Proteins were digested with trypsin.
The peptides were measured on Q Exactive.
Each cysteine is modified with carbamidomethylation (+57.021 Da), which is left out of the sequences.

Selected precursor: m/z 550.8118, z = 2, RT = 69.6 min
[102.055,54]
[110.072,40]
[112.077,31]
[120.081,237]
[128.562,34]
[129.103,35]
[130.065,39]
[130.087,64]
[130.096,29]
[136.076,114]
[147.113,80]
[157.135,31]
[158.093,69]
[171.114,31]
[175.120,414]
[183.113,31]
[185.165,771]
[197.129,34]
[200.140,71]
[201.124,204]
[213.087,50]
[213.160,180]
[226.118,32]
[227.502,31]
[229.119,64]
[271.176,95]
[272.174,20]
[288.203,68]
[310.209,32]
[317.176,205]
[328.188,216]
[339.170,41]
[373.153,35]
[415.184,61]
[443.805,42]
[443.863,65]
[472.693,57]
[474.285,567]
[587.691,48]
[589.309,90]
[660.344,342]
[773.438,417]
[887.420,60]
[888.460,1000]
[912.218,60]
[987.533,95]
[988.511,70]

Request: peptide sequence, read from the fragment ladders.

Precursor at m/z 550.8118 and 2+, hence neutral mass 1099.609 Da.

The y series is read from the C-terminus and starts from water plus a proton (19.018):
y1 175.120: +156.102 = R
y2 288.203: +113.083 = L/I
y3 474.285: +186.082 = W
y4 589.309: +115.024 = D
y5 660.344: +71.035 = A
y6 773.438: +113.094 = L/I
y7 888.460: +115.022 = D
y8 987.533: +99.073 = V
From the end of the y ladder to the whole peptide (MH+): 113.08 = L/I

From the N-terminus, the b series, with one proton (1.007) as its origin:
b2 213.160: +212.153 = a gap consistent with L/I + V
b3 328.188: +115.028 = D

The assignment is IVDIADWLR, and calculation gives its mass as 1099.603 Da. These steps cannot tell L from I.

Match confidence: 99%
Peaks accounted for:
mz,ion
175.120,y1
288.203,y2
474.285,y3
589.309,y4
660.344,y5
773.438,y6
888.460,y7
987.533,y8
213.160,b2
328.188,b3
158.093,y1-NH3
271.176,y2-NH3
185.165,a2
201.124,DI-CO internal
229.119,DI internal
373.153,ADW internal
415.184,DIAD internal